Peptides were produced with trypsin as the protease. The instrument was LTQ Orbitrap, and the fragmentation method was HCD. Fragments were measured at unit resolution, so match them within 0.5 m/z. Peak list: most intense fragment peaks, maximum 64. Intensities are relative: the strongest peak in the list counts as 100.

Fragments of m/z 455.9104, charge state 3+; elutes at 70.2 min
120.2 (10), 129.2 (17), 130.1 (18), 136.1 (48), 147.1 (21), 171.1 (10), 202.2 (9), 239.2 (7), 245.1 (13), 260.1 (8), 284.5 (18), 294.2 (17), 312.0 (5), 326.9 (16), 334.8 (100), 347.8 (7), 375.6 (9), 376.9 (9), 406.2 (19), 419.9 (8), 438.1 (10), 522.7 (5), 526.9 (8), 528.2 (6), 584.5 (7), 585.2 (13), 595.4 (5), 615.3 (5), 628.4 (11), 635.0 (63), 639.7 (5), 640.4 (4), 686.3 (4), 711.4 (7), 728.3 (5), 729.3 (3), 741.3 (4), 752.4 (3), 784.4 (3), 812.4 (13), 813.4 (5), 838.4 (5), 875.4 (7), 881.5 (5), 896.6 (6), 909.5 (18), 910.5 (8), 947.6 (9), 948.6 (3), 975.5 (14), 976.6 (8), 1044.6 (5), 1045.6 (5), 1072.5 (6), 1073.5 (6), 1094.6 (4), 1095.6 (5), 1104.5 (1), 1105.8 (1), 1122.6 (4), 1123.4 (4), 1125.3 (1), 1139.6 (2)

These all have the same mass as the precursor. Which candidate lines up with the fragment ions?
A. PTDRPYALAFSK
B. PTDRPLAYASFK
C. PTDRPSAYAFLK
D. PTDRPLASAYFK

D, PTDRPLASAYFK. Matched b and y ions stand at 6 for A, 10 for B, 9 for C and 14 for D.

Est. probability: 0.99
Identified fragments:
- 334.8: y6-H2O++
- 635.0: y11++
- 136.1: immonium Y
- 147.1: y1
- 284.5: b5++
- 909.5: b9
- 130.1: y1-NH3
- 294.2: y2
- 129.2: y1-H2O
- 171.1: a2
- 120.2: immonium F
- 526.9: y9++
- 419.9: b8++
- 910.5: b9 iso1
- 584.5: y10++
- 1072.5: b10
- 896.6: y8
- 615.3: y5
- 838.4: b8
- 686.3: y6